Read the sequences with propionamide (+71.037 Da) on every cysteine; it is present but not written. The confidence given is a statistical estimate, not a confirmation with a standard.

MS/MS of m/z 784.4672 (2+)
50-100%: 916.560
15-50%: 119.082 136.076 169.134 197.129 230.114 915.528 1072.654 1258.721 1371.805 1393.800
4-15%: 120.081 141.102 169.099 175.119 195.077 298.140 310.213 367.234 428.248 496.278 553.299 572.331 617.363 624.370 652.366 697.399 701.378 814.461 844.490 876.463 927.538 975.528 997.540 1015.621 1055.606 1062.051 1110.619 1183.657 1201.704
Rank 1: PVLGEGVPILASFLR (confident)
Modifications: none
Molecular formula: C74H122N18O19
Calculated mass: 1566.9134 Da
Share of listed intensity explained: 64%
Bonds covered: 7 of 14
Source protein: Cullin-associated NEDD8-dissociated protein 1 (CAND1, Q86VP6)
Organism: Homo sapiens
Stretches of unproven order: P1-V2, P8-L14
Peak assignments: 120.081 (immonium F), 169.134 (a2+), 175.119 (y1+), 197.129 (b2+), 310.213 (b3+), 367.234 (b4+), 496.278 (b5+), 553.299 (b6+), 624.370 (a7+), 652.366 (b7+), 844.490 (b9-H2O+), 916.560 (y8+), 1015.621 (y9+), 1072.654 (y10+), 1201.704 (y11+), 1258.721 (y12+), 1371.805 (y13+), 1393.800 (b14+)

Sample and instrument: This one is from Homo sapiens. Sample conditions: material: anti-Flag immunoprecipitate from whole-cell lysate; extract: Flag affinity pull-down, SDS-PAGE gel bands. The protease here was trypsin. Run on Q Exactive HF, fragmented with HCD.